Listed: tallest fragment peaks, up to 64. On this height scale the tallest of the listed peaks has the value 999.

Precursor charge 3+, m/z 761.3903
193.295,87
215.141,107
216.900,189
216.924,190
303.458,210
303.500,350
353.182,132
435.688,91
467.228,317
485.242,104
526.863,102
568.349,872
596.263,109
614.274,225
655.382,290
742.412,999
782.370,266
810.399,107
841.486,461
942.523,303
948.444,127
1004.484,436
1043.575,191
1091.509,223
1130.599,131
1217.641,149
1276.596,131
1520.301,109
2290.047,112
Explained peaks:
  742.412 y8
  568.349 y6
  841.486 y9
  467.228 b5-H2O
  942.523 y10
  655.382 y7
  782.370 b8
  614.274 b6
  1043.575 y11
  1217.641 y13
  353.182 int PAPS
  1130.599 y12
  948.444 b10-H2O
  596.263 b6-H2O
  215.141 a2
  485.242 b5
First choice: ELGNAEPAPSVSSTTVSSPPAGVK
How sure: very likely
Modified residues: none
Molecular formula: C97H160N26O37
Calculated monoisotopic mass: 2281.1438 Da
Mass error: +2.3 ppm
Bond coverage: 11 of 23

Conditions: In terms of species, the sample is from Drosophila melanogaster. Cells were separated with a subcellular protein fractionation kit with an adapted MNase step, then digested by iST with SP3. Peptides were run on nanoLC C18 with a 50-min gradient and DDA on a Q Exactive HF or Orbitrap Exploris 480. Conditions of this sample: material: cultured cells; medium: Schneider's Drosophila medium; time: 48 h. The digestion used trypsin. Recorded with HCD fragmentation (instrument: Q Exactive HF).